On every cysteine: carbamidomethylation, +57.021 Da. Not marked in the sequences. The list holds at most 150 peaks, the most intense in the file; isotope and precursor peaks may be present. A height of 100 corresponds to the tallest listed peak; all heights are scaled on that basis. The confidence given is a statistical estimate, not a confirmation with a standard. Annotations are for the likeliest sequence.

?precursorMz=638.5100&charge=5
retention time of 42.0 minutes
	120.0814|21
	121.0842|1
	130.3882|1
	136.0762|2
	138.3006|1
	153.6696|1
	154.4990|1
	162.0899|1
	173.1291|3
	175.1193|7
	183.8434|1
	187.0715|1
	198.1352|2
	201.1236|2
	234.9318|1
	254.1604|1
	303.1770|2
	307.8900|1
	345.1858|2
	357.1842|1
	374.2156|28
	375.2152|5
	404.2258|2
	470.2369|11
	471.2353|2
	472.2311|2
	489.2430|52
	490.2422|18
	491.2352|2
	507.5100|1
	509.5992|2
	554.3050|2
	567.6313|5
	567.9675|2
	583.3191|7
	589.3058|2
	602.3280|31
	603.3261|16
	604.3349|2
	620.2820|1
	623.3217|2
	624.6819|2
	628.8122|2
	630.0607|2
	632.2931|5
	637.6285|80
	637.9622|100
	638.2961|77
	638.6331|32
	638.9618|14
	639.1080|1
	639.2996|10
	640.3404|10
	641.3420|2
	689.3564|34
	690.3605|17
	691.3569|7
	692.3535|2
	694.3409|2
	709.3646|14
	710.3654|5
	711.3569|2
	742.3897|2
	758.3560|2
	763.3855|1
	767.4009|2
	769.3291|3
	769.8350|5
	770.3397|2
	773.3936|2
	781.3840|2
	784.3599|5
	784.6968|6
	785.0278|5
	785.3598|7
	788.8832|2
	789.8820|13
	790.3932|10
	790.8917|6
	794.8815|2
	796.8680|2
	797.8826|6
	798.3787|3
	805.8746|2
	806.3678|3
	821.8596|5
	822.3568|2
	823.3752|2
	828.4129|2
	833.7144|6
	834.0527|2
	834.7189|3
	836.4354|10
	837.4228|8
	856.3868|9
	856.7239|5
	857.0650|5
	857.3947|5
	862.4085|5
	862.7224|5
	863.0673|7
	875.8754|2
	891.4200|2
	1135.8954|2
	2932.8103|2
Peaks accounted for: F immonium (120.0814) | F immonium isotope (121.0842) | Y immonium (136.0762) | int(SL-CO) (173.1291) | y1+ (175.1193) | int(DA) (187.0715) | int(SL) (201.1236) | int(RP) (254.1604) | y2+ (303.1770) | y6++ (345.1858) | y3-NH3+ (357.1842) | y3+ (374.2156) | y3+ isotope (375.2152) | int(RPSE) (470.2369) | y4-H2O+ (471.2353) | y4+ (489.2430) | y4+ isotope (490.2422) | y5+ (602.3280) | y5+ isotope (603.3261) | y5+ 2nd isotope (604.3349) | y6+ (689.3564) | y6+ isotope (690.3605) | y7+ (836.4354) | b22+++ (863.0673)
Peptide call: (ac)-DPALYSGPFPFYRRPSELGCFSLDAQR
Estimated probability: 0.90
Share of listed intensity explained: 33%; Backbone bonds with an ion: 7 of 26; Source protein: Decapping and exoribonuclease protein (DXO, O77932); Protein's organism: Homo sapiens

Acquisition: Species of origin: Homo sapiens. The experiment used HCD for fragmentation.